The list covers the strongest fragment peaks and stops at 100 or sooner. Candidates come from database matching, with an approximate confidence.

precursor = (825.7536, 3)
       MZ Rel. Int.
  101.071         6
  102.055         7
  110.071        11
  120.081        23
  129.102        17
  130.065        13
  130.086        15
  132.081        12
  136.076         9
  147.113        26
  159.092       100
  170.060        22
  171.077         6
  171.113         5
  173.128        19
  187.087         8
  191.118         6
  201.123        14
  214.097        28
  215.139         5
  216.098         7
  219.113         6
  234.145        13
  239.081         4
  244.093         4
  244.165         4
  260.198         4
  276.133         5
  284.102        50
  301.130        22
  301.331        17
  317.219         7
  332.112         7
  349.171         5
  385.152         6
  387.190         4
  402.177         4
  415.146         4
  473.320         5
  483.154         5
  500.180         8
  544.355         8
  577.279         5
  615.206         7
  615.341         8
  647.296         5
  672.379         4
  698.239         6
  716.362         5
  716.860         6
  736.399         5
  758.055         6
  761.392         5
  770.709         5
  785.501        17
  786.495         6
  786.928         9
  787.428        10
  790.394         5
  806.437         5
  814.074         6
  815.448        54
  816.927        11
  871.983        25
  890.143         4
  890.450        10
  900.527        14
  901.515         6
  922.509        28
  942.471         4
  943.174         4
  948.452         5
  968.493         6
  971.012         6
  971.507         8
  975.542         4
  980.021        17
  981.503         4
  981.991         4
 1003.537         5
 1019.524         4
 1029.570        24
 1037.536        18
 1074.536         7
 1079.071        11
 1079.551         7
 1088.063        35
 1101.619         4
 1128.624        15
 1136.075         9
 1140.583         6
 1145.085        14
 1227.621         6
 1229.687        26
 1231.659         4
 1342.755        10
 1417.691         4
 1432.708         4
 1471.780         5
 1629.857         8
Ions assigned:
y1 +K: 147.113
y2 +L: 260.198
y3 +G: 317.219
y4 +R: 473.320
y5 +A: 544.355
y7 +QL: 785.501
y8 +D: 900.527
y9 +E: 1029.570
y10 +V: 1128.624
y11 +T: 1229.687
y11++: 615.341
y12 +I: 1342.755
y13++ +E: 736.399
y14++ +T: 786.928
y15++ +G: 815.448
y16++ +L: 871.983
y17++ +T: 922.509
y18++ +N(deam): 980.021
y19++ +D: 1037.536
y20++ +T: 1088.063
y21++ +N: 1145.085
b2 +WN: 301.130
b3 +T: 402.177
y1-H2O: 129.102
y1-NH3: 130.086
y15-H2O++: 806.437
y18-H2O++: 971.012
y18-NH3++: 971.507
y20-NH3++: 1079.551
y21-H2O++: 1136.075
b2-NH3: 284.102
b3-NH3: 385.152
b4-NH3: 500.180
b5-NH3: 615.206
LG internal: 171.113
TV-CO internal: 173.128
TV internal: 201.123
TL internal: 215.139
NT internal: 216.098
DQ internal: 244.093
N(deam)TLG internal: 387.190
immonium Q: 101.071
immonium E: 102.055
immonium W: 159.092
y14++ 13C: 787.428
Putative peptide: WNTDN(deam)TLGTEITVEDQLARGLK (confident, 99%)
Monoisotopic mass: 2474.2289 Da
Precursor error: +4.1 ppm
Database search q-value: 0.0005
Protein: Non-selective voltage-gated ion channel VDAC1 (Vdac1, Q60932)
Position in protein: 88-109
Taxon: Mus musculus
Neutral mass: 2474.239 Da

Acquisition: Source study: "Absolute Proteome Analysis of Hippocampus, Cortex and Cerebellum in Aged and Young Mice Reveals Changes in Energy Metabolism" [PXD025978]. The sample was taken from Mus musculus. Sample details: strain: C57BL/10J; extract: SDS lysate, MED FASP LysC and trypsin digest. The digestion used trypsin. Recorded with HCD fragmentation (instrument: Q Exactive HF).